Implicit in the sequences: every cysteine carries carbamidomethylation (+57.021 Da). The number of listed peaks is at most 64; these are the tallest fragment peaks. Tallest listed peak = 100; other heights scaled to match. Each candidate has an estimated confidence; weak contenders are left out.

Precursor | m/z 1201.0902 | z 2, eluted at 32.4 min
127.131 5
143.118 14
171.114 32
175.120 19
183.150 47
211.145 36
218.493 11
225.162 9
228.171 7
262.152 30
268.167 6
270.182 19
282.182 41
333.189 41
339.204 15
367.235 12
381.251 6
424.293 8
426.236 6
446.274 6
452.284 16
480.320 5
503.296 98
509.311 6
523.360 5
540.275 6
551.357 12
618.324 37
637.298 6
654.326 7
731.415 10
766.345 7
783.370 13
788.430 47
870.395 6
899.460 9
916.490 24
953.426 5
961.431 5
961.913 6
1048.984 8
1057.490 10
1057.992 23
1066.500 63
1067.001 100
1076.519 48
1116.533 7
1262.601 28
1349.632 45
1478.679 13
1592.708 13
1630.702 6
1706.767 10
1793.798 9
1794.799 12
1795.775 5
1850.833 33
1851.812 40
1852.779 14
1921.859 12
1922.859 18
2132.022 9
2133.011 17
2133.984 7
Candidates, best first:
1. GLVPLAGSNNESWCQGLDGLASR (prob. 99%)
Mods: only the fixed ones; Monoisotopic mass: 2400.1492 Da; Precursor error: +6.9 ppm; Stretches of unproven order: G1-L2
Annotated peaks: 143.12 a2 | 171.11 b2 | 175.12 y1 | 183.15 int(PL-CO) | 211.15 int(PL) | 262.15 y2 | 270.18 b3 | 282.18 int(PLA) | 333.19 y3 | 339.20 int(PLAG) | 367.24 b4 | 381.25 int(VPLA) | 426.24 int(PLAGS) | 446.27 y4 | 480.32 b5 | 503.30 y5 | 523.36 a6 | 540.28 int(PLAGSN) | 551.36 b6 | 618.32 y6 | 731.42 y7 | 788.43 y8 | 899.46 y9-NH3 | 916.49 y9 | 961.43 y18++ | 1057.49 y20-H2O++ | 1057.99 y20-NH3++ | 1066.50 y20++ | 1067.00 y20++ isotope | 1076.52 y10 | 1262.60 y11 | 1349.63 y12 | 1478.68 y13 | 1592.71 y14 | 1706.77 y15 | 1793.80 y16 | 1794.80 y16 isotope | 1795.78 y16 2nd isotope | 1850.83 y17 | 1851.81 y17 isotope | 1921.86 y18 | 1922.86 y18 isotope

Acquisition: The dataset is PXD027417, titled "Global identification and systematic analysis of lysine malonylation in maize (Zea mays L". Sample species: Zea mays. Proteins were cut into peptides with trypsin. Run on Q Exactive Plus, fragmented with HCD.